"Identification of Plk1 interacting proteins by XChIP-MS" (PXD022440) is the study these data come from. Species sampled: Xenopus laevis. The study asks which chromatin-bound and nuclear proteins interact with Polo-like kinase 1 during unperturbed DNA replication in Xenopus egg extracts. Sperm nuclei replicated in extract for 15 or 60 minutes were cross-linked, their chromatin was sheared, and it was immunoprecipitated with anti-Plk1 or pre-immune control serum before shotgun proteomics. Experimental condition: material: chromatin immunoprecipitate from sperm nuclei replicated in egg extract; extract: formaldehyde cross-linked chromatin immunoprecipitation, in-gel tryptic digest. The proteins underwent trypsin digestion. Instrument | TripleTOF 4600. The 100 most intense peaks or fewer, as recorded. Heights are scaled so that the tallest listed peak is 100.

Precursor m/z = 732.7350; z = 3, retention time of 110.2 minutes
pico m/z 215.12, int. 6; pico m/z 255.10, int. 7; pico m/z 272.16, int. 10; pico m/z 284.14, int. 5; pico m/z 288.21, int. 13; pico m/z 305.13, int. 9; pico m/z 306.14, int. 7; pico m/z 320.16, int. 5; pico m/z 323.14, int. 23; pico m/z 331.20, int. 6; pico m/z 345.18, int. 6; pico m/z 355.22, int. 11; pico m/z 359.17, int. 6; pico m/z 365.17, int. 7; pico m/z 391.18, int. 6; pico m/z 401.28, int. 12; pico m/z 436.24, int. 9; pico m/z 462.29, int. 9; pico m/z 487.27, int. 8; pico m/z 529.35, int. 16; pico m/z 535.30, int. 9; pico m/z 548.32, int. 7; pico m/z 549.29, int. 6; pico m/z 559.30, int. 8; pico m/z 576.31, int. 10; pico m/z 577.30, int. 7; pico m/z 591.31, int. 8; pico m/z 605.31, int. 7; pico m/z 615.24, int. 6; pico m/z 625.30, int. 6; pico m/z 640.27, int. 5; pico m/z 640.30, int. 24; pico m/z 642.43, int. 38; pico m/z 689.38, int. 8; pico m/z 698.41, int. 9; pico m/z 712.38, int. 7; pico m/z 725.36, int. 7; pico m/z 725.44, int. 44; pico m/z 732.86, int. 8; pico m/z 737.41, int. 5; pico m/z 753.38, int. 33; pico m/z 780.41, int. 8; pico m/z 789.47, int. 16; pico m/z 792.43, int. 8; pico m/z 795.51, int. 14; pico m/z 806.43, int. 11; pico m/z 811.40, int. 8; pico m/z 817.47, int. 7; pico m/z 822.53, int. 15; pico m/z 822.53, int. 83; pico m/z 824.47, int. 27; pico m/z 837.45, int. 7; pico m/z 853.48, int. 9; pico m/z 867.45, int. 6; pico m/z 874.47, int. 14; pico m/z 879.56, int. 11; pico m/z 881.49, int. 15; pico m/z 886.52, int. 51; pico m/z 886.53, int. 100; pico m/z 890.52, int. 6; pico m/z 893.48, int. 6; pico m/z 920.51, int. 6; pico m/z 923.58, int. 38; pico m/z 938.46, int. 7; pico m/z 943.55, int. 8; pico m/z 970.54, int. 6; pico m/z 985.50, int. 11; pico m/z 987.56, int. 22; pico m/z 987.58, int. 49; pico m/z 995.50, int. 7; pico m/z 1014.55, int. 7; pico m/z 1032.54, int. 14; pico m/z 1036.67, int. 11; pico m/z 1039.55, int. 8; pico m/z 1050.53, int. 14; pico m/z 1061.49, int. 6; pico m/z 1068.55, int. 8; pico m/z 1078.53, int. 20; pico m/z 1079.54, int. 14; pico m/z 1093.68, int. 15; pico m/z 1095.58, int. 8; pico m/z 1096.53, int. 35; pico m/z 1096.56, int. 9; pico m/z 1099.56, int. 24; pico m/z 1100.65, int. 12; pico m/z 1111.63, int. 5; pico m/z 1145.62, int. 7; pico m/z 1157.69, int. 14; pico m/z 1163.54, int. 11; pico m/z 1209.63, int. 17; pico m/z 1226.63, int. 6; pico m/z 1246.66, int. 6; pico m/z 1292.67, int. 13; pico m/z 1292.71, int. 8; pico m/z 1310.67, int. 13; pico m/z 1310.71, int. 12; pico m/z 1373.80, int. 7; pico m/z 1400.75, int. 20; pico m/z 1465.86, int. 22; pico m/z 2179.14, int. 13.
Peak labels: 288.21 = y2 +IR | 529.35 = y4 +QL | 642.43 = y5 +L | 789.47 = y6 +M(+15.99) | 886.52 = y7 +P | 987.56 = y8 +T | 1100.65 = y9 +I | 1157.69 = y10 +G | 323.14 = b3 +ANH | 436.24 = b4 +L | 640.30 = b6 +GM(+15.99) | 753.38 = b7 +I | 938.46 = b10 +AGG | 1096.53 = b12 +TG | 1209.63 = b13 +I | 605.31 = b13^2 | 1310.67 = b14 +T | 822.53 = y7-64 | 923.58 = y8-64 | 970.54 = y8-17 | 1036.67 = y9-64 | 1093.68 = y10-64 | 305.13 = b3-18 | 689.38 = b7-64 | 1032.54 = b12-64 | 1078.53 = b12-18 | 1145.62 = b13-64 | 1292.67 = b14-18 | 272.16 = int. TGI | 1079.54 = b12-18 M+1
Suggested sequence: ANHLGM(+15.99)IAGGTGITPM(+15.99)LQLIR
Estimated probability: 0.99
Mods: oxidation on M6 and oxidation on M16; Monoisotopic mass: 2195.1555 Da; Error: +12.6 ppm; Explained intensity: 38%; Observed mass: 2195.183 Da; Order not shown by the fragments: A1-H3, G5-M6, A8-G10, Q18-L19, I20-R21